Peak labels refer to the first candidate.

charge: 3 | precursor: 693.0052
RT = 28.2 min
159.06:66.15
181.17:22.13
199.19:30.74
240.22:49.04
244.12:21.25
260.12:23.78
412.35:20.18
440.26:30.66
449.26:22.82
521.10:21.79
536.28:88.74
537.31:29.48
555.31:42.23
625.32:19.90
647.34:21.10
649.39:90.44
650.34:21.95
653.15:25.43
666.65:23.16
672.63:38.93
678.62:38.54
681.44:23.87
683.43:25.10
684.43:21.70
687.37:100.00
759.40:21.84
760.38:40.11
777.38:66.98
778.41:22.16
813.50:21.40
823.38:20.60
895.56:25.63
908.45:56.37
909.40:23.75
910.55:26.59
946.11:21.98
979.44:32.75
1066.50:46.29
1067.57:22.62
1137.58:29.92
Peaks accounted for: 449.26: y4, 536.28: y5, 649.39: y6, 777.38: y7, 908.45: y8, 979.44: y9, 1066.50: y10, 1137.58: y11, 910.55: y17²⁺, 159.06: b2, 759.40: y7-H2O, 760.38: y7-NH3, 240.22: b3-H2O, 687.37: precursor-H2O³⁺, 537.31: y5 isotope, 650.34: y6 isotope, 778.41: y7 isotope, 909.40: y8 isotope, 1067.57: y10 isotope
Shortlist:
* ASVPTIQDQASAMQLSQCAK (0.99)
Elemental formula: C85H145N25O31S2
Calculated monoisotopic mass: 2075.9980 Da
Mass error: -2.0 ppm
Intensity explained: 61%
Backbone bonds with an ion: 10 of 19
Order not shown by the fragments: A1-S2, P4-Q9, Q17-K20

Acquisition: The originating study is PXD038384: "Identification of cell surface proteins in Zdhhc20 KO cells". Source species: Mus musculus. The sample: material: pancreatic cancer cells; genotype: wild type (parental); extract: cell surface biotinylation enrichment. Protein cleavage by trypsin. Measured on Orbitrap Fusion Lumos (HCD). Fragment tolerance: 0.5 m/z.